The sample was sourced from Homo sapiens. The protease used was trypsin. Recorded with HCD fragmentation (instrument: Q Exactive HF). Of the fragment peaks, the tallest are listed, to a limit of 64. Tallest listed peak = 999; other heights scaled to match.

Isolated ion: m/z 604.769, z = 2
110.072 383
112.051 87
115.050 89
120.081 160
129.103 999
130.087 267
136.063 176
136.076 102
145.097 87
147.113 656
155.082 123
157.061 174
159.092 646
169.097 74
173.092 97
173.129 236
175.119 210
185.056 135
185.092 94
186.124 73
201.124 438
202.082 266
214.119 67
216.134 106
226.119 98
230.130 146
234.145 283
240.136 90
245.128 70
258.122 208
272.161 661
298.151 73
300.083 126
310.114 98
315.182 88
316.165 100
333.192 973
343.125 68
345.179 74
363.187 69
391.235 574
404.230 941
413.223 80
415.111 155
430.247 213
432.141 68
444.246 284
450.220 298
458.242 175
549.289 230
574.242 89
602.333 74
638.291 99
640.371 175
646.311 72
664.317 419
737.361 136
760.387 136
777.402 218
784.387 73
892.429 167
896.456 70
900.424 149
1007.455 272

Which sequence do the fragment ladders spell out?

The precursor ion at m/z 604.769 carries charge 2+, so its neutral mass is 1207.523 Da.

y ladder as read from the C-terminus, with water plus a proton (19.018) as the base:
y1 147.113: +128.095 = K
y2 234.145: +87.032 = S
y3 363.187: +129.042 = E
y4 450.220: +87.033 = S
y5 549.289: +99.069 = V
y6 664.317: +115.028 = D
y7 777.402: +113.085 = L/I
y8 892.429: +115.027 = D
y9 1007.455: +115.026 = D
Remaining mass between the last y ion and MH+: 201.08 = a gap, perhaps N + S

b series from the N-terminal end, starting value H+ (1.007):
b2 202.082: +201.075 = a gap, perhaps N + S
b4 432.141: +230.059 = perhaps D + D

Combined: <201.075>DDLDVSESK. These steps give only the mass of each gap. Mass does not tell L from I, so L stands for either.

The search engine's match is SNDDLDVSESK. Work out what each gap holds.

201.075: SN, 201.075 by calculation
The whole peptide comes to 1207.520 Da, against 1207.523 measured.

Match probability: 0.99
Assignments: [(129.103, "y1-H2O"), (130.087, "y1-NH3"), (147.113, "y1"), (185.056, "b2-NH3"), (202.082, "b2"), (216.134, "y2-H2O"), (234.145, "y2"), (300.083, "b3-NH3"), (345.179, "y3-H2O"), (363.187, "y3"), (415.111, "b4-NH3"), (432.141, "b4"), (450.220, "y4"), (549.289, "y5"), (646.311, "y6-H2O"), (664.317, "y6"), (777.402, "y7"), (892.429, "y8"), (1007.455, "y9")]